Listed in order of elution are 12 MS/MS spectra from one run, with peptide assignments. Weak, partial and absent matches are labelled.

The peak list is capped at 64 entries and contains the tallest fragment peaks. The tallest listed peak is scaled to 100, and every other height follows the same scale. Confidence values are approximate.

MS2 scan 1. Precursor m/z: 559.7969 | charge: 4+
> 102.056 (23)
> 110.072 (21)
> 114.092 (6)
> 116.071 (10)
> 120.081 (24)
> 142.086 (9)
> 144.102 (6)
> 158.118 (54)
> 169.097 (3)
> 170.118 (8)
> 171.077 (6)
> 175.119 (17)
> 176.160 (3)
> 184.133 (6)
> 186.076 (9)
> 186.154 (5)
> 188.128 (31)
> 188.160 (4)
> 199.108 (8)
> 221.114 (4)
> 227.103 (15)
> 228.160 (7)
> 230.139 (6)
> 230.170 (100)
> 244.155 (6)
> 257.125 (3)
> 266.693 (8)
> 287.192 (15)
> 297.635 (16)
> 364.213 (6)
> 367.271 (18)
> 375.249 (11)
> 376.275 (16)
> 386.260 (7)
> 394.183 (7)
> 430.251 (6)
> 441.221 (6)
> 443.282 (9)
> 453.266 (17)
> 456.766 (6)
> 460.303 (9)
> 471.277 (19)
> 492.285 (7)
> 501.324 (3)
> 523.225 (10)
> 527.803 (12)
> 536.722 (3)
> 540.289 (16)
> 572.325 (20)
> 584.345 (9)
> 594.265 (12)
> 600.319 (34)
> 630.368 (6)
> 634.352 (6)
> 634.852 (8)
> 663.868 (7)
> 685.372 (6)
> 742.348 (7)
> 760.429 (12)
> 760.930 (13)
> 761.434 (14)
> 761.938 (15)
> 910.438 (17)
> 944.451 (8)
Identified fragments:
| m/z | ion |
|---|---|
| 175.12 | y1 |
| 441.22 | y3 |
| 221.11 | y3^2+ |
| 540.29 | y4 |
| 742.35 | y6 |
| 910.44 | y8 |
| 634.35 | y9^2+ |
| 287.19 | b1 |
| 471.28 | b3 |
| 600.32 | b4 |
| 663.87 | b8^2+ |
| 453.27 | b3-H2O |
| 443.28 | a3 |
| 572.33 | a4 |
| 630.37 | int EE[+14.0157]K[+229.1629] |
| 102.06 | immonium E |
| 110.07 | immonium H |
| 230.17 | cleaved tag |
| 634.85 | y9^2+ isotope |
Call: [+229.1629]-GPSEPEE[+14.0157]K[+229.1629]PASDVHER
Match probability: 45%
Alternative assignments: [+229.1629]-GPSEPE[+14.0157]EK[+229.1629]PASDVHER (45%)
Neutral mass: 2235.158 Da

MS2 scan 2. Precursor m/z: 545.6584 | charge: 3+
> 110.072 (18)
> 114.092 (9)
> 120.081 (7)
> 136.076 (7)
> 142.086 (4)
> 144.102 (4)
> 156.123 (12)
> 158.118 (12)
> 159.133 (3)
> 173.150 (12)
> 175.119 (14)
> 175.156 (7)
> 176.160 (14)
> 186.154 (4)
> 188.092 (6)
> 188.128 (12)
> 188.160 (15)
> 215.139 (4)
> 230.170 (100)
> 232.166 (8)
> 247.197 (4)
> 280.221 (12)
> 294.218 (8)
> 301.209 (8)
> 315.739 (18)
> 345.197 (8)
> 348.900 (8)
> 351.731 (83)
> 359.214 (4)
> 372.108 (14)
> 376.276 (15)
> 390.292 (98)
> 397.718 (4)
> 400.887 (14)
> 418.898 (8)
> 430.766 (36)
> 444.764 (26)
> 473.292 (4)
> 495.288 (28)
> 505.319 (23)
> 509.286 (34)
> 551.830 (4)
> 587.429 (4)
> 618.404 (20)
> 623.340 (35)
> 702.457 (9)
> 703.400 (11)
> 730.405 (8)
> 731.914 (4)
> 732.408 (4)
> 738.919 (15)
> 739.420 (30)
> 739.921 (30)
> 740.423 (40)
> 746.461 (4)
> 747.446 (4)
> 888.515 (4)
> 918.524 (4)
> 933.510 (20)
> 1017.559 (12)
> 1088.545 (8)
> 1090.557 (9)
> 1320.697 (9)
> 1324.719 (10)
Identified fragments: none
Call: no reliable match
Neutral mass: 1633.953 Da

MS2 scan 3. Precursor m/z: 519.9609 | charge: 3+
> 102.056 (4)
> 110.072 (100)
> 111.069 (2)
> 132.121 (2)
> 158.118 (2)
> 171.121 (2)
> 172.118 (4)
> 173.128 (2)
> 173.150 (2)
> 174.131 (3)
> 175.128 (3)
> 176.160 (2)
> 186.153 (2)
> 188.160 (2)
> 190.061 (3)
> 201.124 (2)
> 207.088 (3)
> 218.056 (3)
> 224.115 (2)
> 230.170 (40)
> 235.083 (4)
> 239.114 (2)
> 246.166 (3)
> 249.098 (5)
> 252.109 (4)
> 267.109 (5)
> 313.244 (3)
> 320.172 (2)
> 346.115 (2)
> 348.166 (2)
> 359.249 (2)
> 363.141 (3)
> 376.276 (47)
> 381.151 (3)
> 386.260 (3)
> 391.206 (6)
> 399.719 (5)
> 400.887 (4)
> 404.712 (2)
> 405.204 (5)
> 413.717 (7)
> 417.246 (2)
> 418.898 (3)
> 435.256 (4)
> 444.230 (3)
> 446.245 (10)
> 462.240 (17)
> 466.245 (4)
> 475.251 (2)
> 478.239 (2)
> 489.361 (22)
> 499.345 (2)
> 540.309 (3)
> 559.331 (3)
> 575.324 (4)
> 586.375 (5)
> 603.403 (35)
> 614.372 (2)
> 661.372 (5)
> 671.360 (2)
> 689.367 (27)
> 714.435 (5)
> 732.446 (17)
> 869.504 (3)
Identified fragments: none
Call: none found
Neutral mass: 1556.861 Da

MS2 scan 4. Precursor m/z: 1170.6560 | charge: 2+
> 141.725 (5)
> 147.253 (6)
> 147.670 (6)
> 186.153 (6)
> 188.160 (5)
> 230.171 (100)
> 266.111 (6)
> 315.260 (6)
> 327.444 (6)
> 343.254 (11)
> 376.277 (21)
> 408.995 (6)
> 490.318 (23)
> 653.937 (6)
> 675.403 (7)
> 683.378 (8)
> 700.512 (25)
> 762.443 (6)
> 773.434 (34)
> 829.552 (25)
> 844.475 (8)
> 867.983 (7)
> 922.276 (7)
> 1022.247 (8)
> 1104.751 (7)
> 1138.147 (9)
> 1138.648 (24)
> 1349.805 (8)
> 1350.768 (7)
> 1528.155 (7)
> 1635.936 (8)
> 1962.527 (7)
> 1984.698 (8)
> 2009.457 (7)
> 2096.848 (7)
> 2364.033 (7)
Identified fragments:
| m/z | ion |
|---|---|
| 376.28 | y1 |
| 490.32 | y2 |
| 773.43 | y5 |
| 844.48 | y6 |
| 343.25 | b1 |
| 700.51 | b2 |
| 829.55 | b3 |
| 315.26 | a1 |
| 1138.15 | precursor-CH4SO^2+ |
| 230.17 | cleaved tag |
| 1138.65 | precursor-CH4SO^2+ isotope |
Call: [+229.1629]-LK[+229.1629]EIYENM[+15.9949]APGENK[+229.1629] picked at isotope +1
Match probability: 95%
Matched intensity: 63%; Neutral mass: 2339.297 Da (M+1 peak)

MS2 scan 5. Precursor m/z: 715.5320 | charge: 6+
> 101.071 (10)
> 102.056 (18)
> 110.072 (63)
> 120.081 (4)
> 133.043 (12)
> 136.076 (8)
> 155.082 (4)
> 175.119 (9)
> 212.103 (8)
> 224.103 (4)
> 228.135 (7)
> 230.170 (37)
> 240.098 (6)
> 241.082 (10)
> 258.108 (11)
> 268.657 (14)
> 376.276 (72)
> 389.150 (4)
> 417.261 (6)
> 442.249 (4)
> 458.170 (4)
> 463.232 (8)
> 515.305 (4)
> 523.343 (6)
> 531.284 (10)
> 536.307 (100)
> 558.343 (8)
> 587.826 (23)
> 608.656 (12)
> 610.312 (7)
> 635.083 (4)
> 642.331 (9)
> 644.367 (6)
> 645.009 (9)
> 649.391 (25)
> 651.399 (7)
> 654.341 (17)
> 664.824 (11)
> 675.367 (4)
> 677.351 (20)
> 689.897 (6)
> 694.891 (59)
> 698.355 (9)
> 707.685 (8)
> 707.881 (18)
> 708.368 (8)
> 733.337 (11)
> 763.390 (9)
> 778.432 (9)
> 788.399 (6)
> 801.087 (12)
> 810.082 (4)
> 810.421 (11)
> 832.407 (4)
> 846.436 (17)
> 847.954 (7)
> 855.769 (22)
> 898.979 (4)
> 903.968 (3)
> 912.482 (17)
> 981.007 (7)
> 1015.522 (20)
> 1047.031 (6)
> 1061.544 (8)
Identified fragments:
| m/z | ion |
|---|---|
| 376.28 | y1 |
| 536.31 | y2 |
| 268.66 | y2^2+ |
| 649.39 | y3 |
| 778.43 | y4 |
| 847.95 | b10^2+ |
| 912.48 | b11^2+ |
| 608.66 | b11^3+ |
| 981.01 | b12^2+ |
| 654.34 | b12^3+ |
| 707.69 | b13^3+ |
| 810.08 | b16^3+ |
| 855.77 | b17^3+ |
| 903.97 | b11-NH3^2+ |
| 228.14 | int VQ |
| 240.10 | int QE-H2O |
| 258.11 | int QE |
| 389.15 | int P[+15.9949]GSM |
| 558.34 | int PPLHI |
| 101.07 | immonium Q |
| 102.06 | immonium E |
| 110.07 | immonium H |
| 133.04 | immonium C(cam) |
| 136.08 | immonium Y |
| 230.17 | cleaved tag |
| 810.42 | b16^3+ isotope |
Call: [+229.1629]-RESEK[+229.1629]ENYLSEHC[+57.0215]PPLHIP[+15.9949]GSMSEVQELC[+57.0215]K[+229.1629] picked at isotope +1
Match probability: 50%
Alternative assignments: [+229.1629]-RESEK[+229.1629]ENYLSEHC[+57.0215]PPLHIPGSM[+15.9949]SEVQELC[+57.0215]K[+229.1629] picked at isotope +1 (30%)
Neutral mass: 4287.148 Da (M+1 peak)

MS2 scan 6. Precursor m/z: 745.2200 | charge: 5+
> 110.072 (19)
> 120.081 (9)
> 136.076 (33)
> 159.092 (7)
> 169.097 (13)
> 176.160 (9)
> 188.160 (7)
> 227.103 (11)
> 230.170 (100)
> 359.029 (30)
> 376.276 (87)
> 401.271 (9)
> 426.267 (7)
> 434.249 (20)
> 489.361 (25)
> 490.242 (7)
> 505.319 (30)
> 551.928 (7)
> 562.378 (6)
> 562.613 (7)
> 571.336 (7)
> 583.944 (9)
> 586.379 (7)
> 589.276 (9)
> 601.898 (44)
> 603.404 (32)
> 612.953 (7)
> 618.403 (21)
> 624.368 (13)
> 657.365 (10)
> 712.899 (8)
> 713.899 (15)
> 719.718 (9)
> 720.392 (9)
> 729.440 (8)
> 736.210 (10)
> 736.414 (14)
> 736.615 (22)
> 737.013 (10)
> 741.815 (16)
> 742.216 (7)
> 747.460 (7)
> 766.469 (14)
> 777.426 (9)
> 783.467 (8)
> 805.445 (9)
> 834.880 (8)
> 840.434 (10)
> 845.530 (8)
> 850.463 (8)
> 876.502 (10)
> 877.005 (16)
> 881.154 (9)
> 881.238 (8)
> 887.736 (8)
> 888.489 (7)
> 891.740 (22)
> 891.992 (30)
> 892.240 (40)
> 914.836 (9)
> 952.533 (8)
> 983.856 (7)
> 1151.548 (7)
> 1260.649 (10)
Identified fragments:
| m/z | ion |
|---|---|
| 376.28 | y1 |
| 505.32 | y2 |
| 618.40 | y3 |
| 845.53 | y5 |
| 601.90 | y6^2+ |
| 783.47 | y9^2+ |
| 876.50 | y11^2+ |
| 434.25 | b6^2+ |
| 571.34 | b11^3+ |
| 657.37 | b13^3+ |
| 840.43 | b18^3+ |
| 729.44 | y4-NH3 |
| 426.27 | b2-NH3 |
| 624.37 | b4-NH3 |
| 850.46 | b6-NH3 |
| 120.08 | immonium F |
| 159.09 | immonium W |
| 230.17 | cleaved tag |
| 877.01 | y11^2+ isotope |
Call: [+229.1629]-GRPTPEITWSK[+229.1629]EEGEFTDK[+229.1629]VQIEK[+229.1629] picked at isotope +1
Match probability: 90%
Matched intensity: 42%; Neutral mass: 3721.064 Da (M+1 peak)

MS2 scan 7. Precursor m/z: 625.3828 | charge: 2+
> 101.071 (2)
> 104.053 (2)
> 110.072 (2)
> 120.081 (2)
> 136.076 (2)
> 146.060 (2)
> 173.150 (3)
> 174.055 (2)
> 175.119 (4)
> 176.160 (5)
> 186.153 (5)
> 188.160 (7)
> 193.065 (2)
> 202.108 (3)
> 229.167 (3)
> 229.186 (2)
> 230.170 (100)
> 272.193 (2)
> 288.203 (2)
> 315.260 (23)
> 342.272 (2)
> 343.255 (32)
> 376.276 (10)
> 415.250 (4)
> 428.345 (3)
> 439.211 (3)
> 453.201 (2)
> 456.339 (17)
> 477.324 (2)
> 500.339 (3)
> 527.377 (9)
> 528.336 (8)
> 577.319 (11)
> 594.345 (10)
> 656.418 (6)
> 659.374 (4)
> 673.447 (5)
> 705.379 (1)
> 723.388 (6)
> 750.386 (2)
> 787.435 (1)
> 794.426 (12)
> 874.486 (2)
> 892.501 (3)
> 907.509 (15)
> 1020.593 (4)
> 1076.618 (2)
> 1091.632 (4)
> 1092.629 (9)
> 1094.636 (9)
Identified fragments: none
Call: no peptide assigned
Neutral mass: 1248.751 Da

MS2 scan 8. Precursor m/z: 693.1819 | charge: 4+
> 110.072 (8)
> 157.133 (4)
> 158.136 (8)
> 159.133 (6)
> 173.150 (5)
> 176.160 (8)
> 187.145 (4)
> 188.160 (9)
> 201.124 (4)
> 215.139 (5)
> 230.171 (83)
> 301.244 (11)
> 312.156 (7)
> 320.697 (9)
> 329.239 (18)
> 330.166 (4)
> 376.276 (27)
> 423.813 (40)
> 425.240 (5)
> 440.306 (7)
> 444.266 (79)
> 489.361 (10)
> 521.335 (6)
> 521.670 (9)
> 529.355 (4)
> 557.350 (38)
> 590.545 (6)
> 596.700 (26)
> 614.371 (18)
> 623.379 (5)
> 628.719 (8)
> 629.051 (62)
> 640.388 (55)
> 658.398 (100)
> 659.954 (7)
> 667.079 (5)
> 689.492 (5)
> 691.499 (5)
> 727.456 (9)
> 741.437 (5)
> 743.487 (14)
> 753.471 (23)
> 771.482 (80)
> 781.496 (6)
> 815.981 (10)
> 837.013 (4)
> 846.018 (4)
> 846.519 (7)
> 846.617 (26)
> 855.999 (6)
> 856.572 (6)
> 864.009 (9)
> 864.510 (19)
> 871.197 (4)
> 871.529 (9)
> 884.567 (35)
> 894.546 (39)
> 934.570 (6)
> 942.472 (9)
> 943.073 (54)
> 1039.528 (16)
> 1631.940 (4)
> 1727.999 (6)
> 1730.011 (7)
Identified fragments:
| m/z | ion |
|---|---|
| 376.28 | y1 |
| 489.36 | y2 |
| 846.62 | y3 |
| 423.81 | y3^2+ |
| 659.95 | y5^2+ |
| 440.31 | y5^3+ |
| 781.50 | y7^2+ |
| 521.34 | y7^3+ |
| 846.02 | y8^2+ |
| 894.55 | y9^2+ |
| 596.70 | y9^3+ |
| 943.07 | y10^2+ |
| 629.05 | y10^3+ |
| 329.24 | b1 |
| 444.27 | b2 |
| 557.35 | b3 |
| 658.40 | b4 |
| 771.48 | b5 |
| 884.57 | b6 |
| 837.01 | y8-H2O^2+ |
| 640.39 | b4-H2O |
| 753.47 | b5-H2O |
| 301.24 | a1 |
| 529.36 | a3 |
| 743.49 | a5 |
| 856.57 | a6 |
| 187.15 | int IT-CO |
| 215.14 | int IT |
| 312.16 | int DIT-H2O |
| 330.17 | int DIT |
| 942.47 | int PENEK[+229.1629]D |
| 230.17 | cleaved tag |
| 521.67 | y7^3+ isotope |
| 846.52 | y8^2+ isotope |
Call: [+229.1629]-VDITLLPPENEK[+229.1629]DK[+229.1629]LK[+229.1629] picked at isotope +1
Match probability: 99%
Matched intensity: 80%; Neutral mass: 2768.698 Da (M+1 peak)

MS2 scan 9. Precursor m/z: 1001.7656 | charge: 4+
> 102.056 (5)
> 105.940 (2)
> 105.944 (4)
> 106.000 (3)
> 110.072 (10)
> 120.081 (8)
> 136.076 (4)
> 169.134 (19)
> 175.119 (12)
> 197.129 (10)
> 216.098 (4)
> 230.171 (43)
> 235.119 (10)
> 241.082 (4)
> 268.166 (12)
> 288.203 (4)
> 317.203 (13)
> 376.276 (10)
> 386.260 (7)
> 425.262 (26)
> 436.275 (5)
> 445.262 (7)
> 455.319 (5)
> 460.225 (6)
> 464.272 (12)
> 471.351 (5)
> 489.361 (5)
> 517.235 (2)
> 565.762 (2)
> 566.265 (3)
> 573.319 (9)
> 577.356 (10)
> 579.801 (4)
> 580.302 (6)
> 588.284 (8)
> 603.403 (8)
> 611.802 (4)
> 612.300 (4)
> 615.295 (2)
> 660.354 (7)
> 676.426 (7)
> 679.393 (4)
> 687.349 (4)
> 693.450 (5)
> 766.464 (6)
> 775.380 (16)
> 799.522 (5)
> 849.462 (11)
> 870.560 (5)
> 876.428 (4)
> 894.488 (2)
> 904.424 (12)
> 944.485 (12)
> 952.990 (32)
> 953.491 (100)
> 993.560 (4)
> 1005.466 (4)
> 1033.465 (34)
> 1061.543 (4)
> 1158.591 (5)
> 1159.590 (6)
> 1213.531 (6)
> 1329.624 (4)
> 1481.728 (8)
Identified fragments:
| m/z | ion |
|---|---|
| 175.12 | y1 |
| 288.20 | y2 |
| 679.39 | y5 |
| 611.80 | y10^2+ |
| 317.20 | b1 |
| 445.26 | b2 |
| 573.32 | b3 |
| 660.35 | b4 |
| 775.38 | b5 |
| 904.42 | b6 |
| 1033.47 | b7 |
| 849.46 | y7-CH4SO |
| 1061.54 | y9-CH4SO |
| 1158.59 | y10-CH4SO |
| 579.80 | y10-CH4SO^2+ |
| 876.43 | a6 |
| 1005.47 | a7 |
| 268.17 | int PVA |
| 102.06 | immonium E |
| 110.07 | immonium H |
| 120.08 | immonium F |
| 230.17 | cleaved tag |
| 580.30 | y10-CH4SO^2+ isotope |
| 612.30 | y10^2+ isotope |
| 1159.59 | y10-CH4SO isotope |
Call: [+229.1629]-SQQSDEEPVAASQLLK[+229.1629]PHTTSSPPDM[+15.9949]SPFFLR picked at isotope +2
Match probability: 75%
Alternative assignments: [+229.1629]-SQQSDEEPVAASQLLK[+229.1629]PHTTSSP[+15.9949]PDMSPFFLR picked at isotope +2 (5%); [+229.1629]-SQQSDEEPVAASQLLK[+229.1629]PHTTSSPP[+15.9949]DMSPFFLR picked at isotope +2 (5%)
Neutral mass: 4003.033 Da (M+2 peak)

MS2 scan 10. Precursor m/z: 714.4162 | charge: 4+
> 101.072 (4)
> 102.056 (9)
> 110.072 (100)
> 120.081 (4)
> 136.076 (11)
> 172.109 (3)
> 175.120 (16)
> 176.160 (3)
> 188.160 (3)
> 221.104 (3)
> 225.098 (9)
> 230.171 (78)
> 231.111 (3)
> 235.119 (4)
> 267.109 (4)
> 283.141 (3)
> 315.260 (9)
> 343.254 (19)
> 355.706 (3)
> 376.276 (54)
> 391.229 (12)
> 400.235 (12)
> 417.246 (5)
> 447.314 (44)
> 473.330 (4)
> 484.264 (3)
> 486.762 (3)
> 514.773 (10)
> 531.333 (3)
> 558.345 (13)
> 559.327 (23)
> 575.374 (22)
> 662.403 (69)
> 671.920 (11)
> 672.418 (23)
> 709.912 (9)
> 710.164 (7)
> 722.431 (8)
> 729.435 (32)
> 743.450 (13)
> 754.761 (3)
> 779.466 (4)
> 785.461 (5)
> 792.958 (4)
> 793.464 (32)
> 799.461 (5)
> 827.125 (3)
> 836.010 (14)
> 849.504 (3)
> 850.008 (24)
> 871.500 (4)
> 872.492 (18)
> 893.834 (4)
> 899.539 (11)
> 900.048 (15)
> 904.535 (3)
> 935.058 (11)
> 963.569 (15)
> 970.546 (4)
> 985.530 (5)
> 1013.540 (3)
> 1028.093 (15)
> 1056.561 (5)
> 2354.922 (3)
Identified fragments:
| m/z | ion |
|---|---|
| 376.28 | y1 |
| 447.31 | y2 |
| 575.37 | y3 |
| 662.40 | y4 |
| 799.46 | y5 |
| 400.24 | y5^2+ |
| 985.53 | y7 |
| 1056.56 | y8 |
| 343.25 | b1 |
| 559.33 | b3 |
| 672.42 | b4 |
| 743.45 | b5 |
| 872.49 | b6 |
| 671.92 | b8^2+ |
| 729.44 | b9^2+ |
| 793.46 | b10^2+ |
| 850.01 | b11^2+ |
| 899.54 | b12^2+ |
| 935.06 | b13^2+ |
| 963.57 | b14^2+ |
| 1028.09 | b15^2+ |
| 558.35 | y3-NH3 |
| 391.23 | y5-H2O^2+ |
| 484.26 | y7-H2O^2+ |
| 315.26 | a1 |
| 531.33 | a3 |
| 709.91 | precursor-NH3^4+ |
| 225.10 | int HS |
| 267.11 | int EH |
| 101.07 | immonium Q |
| 102.06 | immonium E |
| 110.07 | immonium H |
| 230.17 | cleaved tag |
| 710.16 | precursor-NH3^4+ isotope |
| 900.05 | b12^2+ isotope |
Call: [+229.1629]-LSEIAELK[+229.1629]DQLVAGEHSQAK[+229.1629] picked at isotope +1
Match probability: 99%
Matched intensity: 84%; Neutral mass: 2853.636 Da (M+1 peak)

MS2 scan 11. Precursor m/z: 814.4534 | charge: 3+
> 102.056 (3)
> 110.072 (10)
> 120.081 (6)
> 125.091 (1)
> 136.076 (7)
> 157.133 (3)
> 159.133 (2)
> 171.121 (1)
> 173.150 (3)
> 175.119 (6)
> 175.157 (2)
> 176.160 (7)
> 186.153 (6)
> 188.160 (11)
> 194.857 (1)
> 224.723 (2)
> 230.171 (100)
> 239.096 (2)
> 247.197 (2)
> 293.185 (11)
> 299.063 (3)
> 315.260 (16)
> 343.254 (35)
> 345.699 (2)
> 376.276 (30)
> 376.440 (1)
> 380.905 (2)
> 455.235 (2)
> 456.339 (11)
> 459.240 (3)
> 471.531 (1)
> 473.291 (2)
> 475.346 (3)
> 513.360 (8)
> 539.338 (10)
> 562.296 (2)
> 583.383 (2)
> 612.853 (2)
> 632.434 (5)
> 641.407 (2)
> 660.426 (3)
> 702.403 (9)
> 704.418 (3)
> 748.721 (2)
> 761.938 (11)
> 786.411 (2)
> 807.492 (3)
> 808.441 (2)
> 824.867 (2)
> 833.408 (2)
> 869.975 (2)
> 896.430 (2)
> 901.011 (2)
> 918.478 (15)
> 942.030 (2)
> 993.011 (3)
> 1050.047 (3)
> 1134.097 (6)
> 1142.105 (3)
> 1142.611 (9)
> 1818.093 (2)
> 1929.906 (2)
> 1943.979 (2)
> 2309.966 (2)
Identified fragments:
| m/z | ion |
|---|---|
| 376.28 | y1 |
| 539.34 | y2 |
| 702.40 | y3 |
| 918.48 | y5 |
| 993.01 | y12^2+ |
| 343.25 | b1 |
| 456.34 | b2 |
| 513.36 | b3 |
| 660.43 | b4 |
| 807.49 | b5 |
| 704.42 | b8^2+ |
| 761.94 | b9^2+ |
| 869.98 | b11^2+ |
| 315.26 | a1 |
| 632.43 | a4 |
| 808.44 | precursor-NH3^3+ |
| 102.06 | immonium E |
| 120.08 | immonium F |
| 136.08 | immonium Y |
| 230.17 | cleaved tag |
Call: [+229.1629]-LLGFFK[+229.1629]NEDSEYYK[+229.1629] picked at isotope +1
Match probability: 99%
Matched intensity: 67%; Neutral mass: 2440.338 Da (M+1 peak)

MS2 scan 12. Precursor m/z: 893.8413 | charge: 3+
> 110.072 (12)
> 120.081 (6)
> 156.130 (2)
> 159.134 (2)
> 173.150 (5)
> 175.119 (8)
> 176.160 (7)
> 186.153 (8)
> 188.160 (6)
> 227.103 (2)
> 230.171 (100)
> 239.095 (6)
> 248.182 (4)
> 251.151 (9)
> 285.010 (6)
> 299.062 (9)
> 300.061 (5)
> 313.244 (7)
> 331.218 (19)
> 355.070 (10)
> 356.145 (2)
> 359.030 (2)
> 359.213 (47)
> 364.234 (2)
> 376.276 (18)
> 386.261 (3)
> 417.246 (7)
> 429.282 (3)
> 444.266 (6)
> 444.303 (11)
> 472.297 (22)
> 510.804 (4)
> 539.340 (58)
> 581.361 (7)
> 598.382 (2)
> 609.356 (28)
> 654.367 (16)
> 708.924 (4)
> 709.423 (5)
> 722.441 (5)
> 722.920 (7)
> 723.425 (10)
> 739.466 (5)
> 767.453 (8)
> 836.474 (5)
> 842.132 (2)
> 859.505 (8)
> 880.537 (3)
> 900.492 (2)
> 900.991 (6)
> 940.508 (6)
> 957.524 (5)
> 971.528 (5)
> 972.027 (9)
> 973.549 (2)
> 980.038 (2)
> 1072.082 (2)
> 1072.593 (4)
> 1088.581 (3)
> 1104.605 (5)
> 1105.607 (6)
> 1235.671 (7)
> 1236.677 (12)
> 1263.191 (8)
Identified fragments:
| m/z | ion |
|---|---|
| 376.28 | y1 |
| 539.34 | y2 |
| 654.37 | y3 |
| 767.45 | y4 |
| 880.54 | y5 |
| 1235.67 | y8 |
| 1104.61 | y13^2+ |
| 359.21 | b1 |
| 472.30 | b2 |
| 609.36 | b3 |
| 722.44 | b4 |
| 940.51 | b5 |
| 722.92 | b7^2+ |
| 900.49 | b10^2+ |
| 331.22 | a1 |
| 444.30 | a2 |
| 581.36 | a3 |
| 227.10 | int PE |
| 251.15 | int IH |
| 356.15 | int PEE |
| 364.23 | int IHL |
| 110.07 | immonium H |
| 120.08 | immonium F |
| 230.17 | cleaved tag |
| 723.43 | b7^2+ isotope |
Call: [+229.1629]-EIHLW[+31.9898]FK[+229.1629]PEELIDYK[+229.1629]
Match probability: 90%
Precursor error: +3.4 ppm; Matched intensity: 67%; Neutral mass: 2678.502 Da

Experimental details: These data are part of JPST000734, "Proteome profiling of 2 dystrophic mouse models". The sample is from Mus musculus. Sample details: strain: C57BL/6 background; material: tibialis anterior muscle; health: mixed: healthy and Duchenne muscular dystrophy models; time: 80 weeks of age; multiplexed genotypes: wild type, mdx, mdx52 (3 mice each); fraction: IEF fraction 72. Cleaved with trypsin. Which instrument and fragmentation? Q Exactive and HCD.